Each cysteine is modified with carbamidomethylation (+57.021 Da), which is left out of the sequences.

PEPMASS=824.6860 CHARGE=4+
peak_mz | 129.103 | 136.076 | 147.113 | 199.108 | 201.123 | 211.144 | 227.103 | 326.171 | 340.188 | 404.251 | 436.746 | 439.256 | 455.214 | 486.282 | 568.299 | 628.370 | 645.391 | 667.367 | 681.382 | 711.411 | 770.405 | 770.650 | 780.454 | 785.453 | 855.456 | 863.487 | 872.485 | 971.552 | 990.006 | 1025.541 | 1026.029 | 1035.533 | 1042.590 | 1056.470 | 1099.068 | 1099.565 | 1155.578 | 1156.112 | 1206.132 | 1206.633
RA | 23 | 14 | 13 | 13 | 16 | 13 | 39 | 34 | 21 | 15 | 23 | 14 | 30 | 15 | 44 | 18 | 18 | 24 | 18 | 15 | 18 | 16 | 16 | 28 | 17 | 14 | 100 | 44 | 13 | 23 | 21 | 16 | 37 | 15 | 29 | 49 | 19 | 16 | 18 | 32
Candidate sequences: none found

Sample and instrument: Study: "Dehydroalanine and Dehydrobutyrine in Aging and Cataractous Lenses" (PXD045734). Sampled organism(s): Homo sapiens. Proteolytic enzyme: trypsin. Spectra were recorded on Q Exactive using HCD fragmentation.